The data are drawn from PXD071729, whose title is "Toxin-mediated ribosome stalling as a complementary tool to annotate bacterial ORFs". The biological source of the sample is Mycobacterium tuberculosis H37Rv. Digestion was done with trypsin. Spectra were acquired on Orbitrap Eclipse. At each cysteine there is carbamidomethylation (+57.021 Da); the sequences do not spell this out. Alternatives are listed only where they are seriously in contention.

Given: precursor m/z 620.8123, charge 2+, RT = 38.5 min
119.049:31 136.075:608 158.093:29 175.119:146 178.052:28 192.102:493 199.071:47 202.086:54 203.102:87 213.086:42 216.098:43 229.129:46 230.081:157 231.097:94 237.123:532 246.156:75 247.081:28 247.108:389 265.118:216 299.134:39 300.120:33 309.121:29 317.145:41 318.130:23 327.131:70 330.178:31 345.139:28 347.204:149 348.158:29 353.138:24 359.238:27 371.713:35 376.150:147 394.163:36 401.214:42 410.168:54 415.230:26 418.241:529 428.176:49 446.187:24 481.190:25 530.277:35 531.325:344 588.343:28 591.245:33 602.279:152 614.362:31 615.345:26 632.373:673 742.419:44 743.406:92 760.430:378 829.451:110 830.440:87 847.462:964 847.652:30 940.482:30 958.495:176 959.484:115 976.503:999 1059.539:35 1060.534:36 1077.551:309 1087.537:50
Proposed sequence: YTESQTIATAR
Reliability: almost certain
Other candidates: none
Molecular formula: C52H85N15O20 | Theoretical neutral mass: 1239.6095 Da | Error: +0.4 ppm | Intensity explained: 86% | Bond coverage: 10 of 10 | Organism: Mycobacterium tuberculosis
Peaks accounted for: imm. Y at 136.075 | y1-NH3 at 158.093 | y1 at 175.119 | internal-TE-CO at 203.102 | internal-TE-H2O at 213.086 | internal-SQ at 216.098 | y2-NH3 at 229.129 | internal-TE at 231.097 | a2 at 237.123 | y2 at 246.156 | b2-H2O at 247.108 | b2 at 265.118 | internal-SQT-H2O at 299.134 | internal-TES-H2O at 300.120 | internal-SQT at 317.145 | internal-TES at 318.130 | internal-ESQ-H2O at 327.131 | y3-NH3 at 330.178 | internal-ESQ at 345.139 | y3 at 347.204 | y7-H2O++ at 371.713 | b3-H2O at 376.150 | b3 at 394.163 | y4-NH3 at 401.214 | y8-H2O++ at 415.230 | y4 at 418.241 | internal-TESQ at 446.187 | b4 at 481.190 | y10-H2O++ at 530.277 | y5 at 531.325 | b5-H2O at 591.245 | y6-H2O at 614.362 | y6-NH3 at 615.345 | y6 at 632.373 | y7-H2O at 742.419 | y7-NH3 at 743.406 | y7 at 760.430 | y8-H2O at 829.451 | y8-NH3 at 830.440 | y8 at 847.462 | y9-H2O at 958.495 | y9-NH3 at 959.484 | y9 at 976.503 | y10-H2O at 1059.539 | y10-NH3 at 1060.534 | y10 at 1077.551